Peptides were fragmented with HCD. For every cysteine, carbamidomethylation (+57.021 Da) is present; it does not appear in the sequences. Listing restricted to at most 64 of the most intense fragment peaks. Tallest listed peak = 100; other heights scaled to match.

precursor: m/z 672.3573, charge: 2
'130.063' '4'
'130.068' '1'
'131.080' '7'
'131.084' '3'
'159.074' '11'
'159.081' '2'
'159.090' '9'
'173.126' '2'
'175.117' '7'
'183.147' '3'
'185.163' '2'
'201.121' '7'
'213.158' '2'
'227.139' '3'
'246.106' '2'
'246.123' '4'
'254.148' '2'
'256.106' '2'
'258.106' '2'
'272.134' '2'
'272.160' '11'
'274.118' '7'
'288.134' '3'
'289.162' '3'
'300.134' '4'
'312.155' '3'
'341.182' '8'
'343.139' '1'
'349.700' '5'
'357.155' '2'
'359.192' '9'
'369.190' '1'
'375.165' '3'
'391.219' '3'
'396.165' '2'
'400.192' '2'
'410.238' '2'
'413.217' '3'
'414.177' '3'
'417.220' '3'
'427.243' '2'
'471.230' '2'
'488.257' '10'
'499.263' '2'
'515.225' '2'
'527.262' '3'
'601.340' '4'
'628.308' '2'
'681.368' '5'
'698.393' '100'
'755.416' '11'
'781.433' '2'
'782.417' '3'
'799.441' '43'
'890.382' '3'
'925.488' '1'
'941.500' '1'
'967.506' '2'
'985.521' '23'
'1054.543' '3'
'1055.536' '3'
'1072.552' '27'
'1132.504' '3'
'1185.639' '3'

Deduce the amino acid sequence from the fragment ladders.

For the precursor at m/z 672.3573 in charge state 2+, the neutral mass is 1342.700 Da.

The y-ion series, read from the C-terminus, with a start of 19.018 (water plus a proton):
y1 175.117: +156.099 = R
y2 289.162: +114.045 = N
y3 417.220: +128.058 = Q
y4 488.257: +71.037 = A
y5 601.340: +113.083 = L/I
y6 698.393: +97.053 = P
y7 799.441: +101.048 = T
y8 985.521: +186.080 = W
y9 1072.552: +87.031 = S
y10 1185.639: +113.087 = L/I
Final y -> MH+: 158.07 = tentatively A + S, or G + T, order unknown

b series | from N-terminus | start H+ (1.007):
b2 159.074: +158.067 = tentatively A + S, or G + T, order unknown
b3 272.160: +113.086 = L/I
b4 359.192: +87.032 = S

Partial sequence: [158.067 Da]LSWTPLAQNR. Any L could be I.

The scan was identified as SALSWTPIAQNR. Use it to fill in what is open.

The gap of 158.067 is SA, calculated 158.069.
Calculated mass 1342.699 Da; observed 1342.700 Da.

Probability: 99%
Assigned peaks:
131.080  a2
159.074  b2
159.090  Imm-W
173.126  LS-CO internal
175.117  y1
201.121  LS internal
246.123  SW-CO internal
254.148  b3-H2O
256.106  SW-H2O internal
272.134  y2-NH3
272.160  b3
274.118  SW internal
288.134  WT internal
289.162  y2
341.182  b4-H2O
349.700  y6^2
357.155  SWT-H2O internal
359.192  b4
375.165  SWT internal
391.219  y7-H2O^2
400.192  y3-NH3
410.238  PIAQ internal
417.220  y3
471.230  y4-NH3
488.257  y4
527.262  b5-H2O
601.340  y5
628.308  b6-H2O
681.368  y6-NH3
698.393  y6
781.433  y7-H2O
782.417  y7-NH3
799.441  y7
967.506  y8-H2O
985.521  y8
1054.543  y9-H2O
1072.552  y9
1185.639  y10